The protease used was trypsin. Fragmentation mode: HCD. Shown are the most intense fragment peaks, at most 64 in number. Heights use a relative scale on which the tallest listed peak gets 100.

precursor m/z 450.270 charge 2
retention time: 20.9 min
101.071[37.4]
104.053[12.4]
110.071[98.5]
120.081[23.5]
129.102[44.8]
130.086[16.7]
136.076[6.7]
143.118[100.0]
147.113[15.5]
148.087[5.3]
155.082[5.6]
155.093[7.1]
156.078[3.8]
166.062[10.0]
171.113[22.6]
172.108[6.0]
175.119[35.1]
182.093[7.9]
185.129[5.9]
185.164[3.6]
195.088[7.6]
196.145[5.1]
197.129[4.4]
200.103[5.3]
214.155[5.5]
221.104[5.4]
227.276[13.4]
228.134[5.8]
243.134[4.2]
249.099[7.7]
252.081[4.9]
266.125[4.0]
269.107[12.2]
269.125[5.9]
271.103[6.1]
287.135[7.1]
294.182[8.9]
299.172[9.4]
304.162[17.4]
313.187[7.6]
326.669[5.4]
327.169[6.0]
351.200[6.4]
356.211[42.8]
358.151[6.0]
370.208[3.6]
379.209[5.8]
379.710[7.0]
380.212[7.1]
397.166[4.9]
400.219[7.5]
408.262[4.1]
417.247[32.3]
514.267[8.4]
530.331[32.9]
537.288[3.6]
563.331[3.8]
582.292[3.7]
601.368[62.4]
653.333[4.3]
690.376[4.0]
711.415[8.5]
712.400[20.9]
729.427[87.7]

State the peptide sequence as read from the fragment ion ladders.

In neutral form, the 2+ precursor at m/z 450.270 has a mass of 898.525 Da.

In the y series, reading runs from the C-terminus and begins at water plus a proton (19.018):
y1 175.119: +156.101 = R
y2 304.162: +129.043 = E
y3 417.247: +113.085 = L/I
y4 530.331: +113.084 = L/I
y5 601.368: +71.037 = A
y6 729.427: +128.059 = Q
MH+ - last y ion: 170.11 = tentatively A + V, or G + L/I, order unknown

b series, reading in from the N-terminus, initial value a proton (1.007):
b2 171.113: +170.106 = tentatively A + V, or G + L/I, order unknown
b3 299.172: +128.059 = Q
b4 370.208: +71.036 = A

The steps fix <gap 170.106>QALLER, where a mass stands for residues that they leave open. L is written for L/I.

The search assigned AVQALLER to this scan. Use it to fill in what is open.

The gap of 170.106 is AV, calculated 170.106.
Peptide mass: 898.524 Da (calculated).

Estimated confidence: 0.99
Peak annotations: 101.07 = Q immonium; 143.12 = a2+; 171.11 = b2+; 172.11 = QA-CO internal; 175.12 = y1+; 185.13 = AL internal; 200.10 = QA internal; 228.13 = VQ internal; 243.13 = LE internal; 287.14 = y2-NH3+; 299.17 = b3+; 304.16 = y2+; 313.19 = QAL internal; 356.21 = y6-H2O++; 370.21 = b4+; 400.22 = y3-NH3+; 417.25 = y3+; 530.33 = y4+; 601.37 = y5+; 711.42 = y6-H2O+; 712.40 = y6-NH3+; 729.43 = y6+